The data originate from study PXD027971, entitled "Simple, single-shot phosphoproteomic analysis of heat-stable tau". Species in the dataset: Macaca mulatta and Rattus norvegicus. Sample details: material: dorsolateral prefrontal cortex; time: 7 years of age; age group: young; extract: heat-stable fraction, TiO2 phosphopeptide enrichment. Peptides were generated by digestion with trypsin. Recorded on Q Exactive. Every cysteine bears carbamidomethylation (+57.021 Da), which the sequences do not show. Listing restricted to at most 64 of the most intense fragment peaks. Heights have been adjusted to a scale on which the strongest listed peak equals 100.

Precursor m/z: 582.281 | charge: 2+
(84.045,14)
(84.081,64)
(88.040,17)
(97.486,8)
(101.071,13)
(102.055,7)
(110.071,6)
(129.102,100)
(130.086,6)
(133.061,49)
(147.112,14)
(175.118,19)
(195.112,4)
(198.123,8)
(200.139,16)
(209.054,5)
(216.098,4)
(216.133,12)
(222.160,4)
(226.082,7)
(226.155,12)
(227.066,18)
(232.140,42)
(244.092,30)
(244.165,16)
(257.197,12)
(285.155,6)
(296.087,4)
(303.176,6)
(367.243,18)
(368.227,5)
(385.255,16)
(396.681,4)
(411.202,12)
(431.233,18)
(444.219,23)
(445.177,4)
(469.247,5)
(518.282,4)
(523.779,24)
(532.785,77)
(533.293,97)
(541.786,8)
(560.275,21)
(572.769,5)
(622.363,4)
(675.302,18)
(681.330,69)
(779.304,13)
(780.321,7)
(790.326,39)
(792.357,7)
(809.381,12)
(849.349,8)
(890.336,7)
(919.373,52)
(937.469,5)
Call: KKQPAS(+79.97)PDGR
Probability: 99%
Formula: C45H79N16O18P; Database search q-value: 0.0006; Observed mass: 1162.547 Da; Order not shown by the fragments: P4-S6, P7-D8
What each peak is:
84.045 Imm-Q-NH3
84.081 Imm-K-NH3
88.040 Imm-D
101.071 Imm-Q
175.118 y1+
232.140 y2+
257.197 b2+
367.243 b3-H2O+
368.227 b3-NH3+
385.255 b3+
444.219 y4+
445.177 y8-H2O++
469.247 y9-H3PO4++
533.293 p-H3PO4++
622.363 b6-H3PO4+
681.330 y7-H3PO4+
779.304 y7+
809.381 y8-H3PO4+
890.336 y8-NH3+